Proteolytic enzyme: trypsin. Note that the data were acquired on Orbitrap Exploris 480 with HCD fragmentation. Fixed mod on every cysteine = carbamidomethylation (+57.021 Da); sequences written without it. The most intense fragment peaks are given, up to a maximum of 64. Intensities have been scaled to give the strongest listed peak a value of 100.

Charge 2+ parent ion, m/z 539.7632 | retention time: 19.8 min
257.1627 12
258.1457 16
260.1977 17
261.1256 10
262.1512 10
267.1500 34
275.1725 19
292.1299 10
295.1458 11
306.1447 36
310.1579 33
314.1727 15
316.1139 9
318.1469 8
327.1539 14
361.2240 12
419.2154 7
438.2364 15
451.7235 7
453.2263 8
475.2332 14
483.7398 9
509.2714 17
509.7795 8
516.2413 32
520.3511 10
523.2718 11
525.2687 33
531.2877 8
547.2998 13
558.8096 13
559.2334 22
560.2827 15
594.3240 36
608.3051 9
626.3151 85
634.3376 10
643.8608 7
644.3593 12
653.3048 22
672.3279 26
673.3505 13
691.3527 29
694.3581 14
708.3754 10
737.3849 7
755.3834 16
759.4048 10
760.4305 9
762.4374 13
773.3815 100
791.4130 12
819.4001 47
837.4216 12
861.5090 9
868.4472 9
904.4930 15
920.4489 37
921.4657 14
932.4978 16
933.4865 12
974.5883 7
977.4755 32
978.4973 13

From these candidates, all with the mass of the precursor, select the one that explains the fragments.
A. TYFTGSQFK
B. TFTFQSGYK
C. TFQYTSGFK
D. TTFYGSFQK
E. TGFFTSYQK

Candidate E: TGFFTSYQK. Totals of matched b and y ions: 2 for A, 1 for B, 2 for C, 3 for D and 8 for E.

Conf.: very high, 99%
Ion assignments: 275.1725 (y2); 438.2364 (y3); 525.2687 (y4); 626.3151 (y5); 773.3815 (y6); 920.4489 (y7); 977.4755 (y8); 306.1447 (b3); 257.1627 (y2-H2O); 258.1457 (y2-NH3); 608.3051 (y5-H2O); 755.3834 (y6-H2O); 451.7235 (y7-H2O^2+)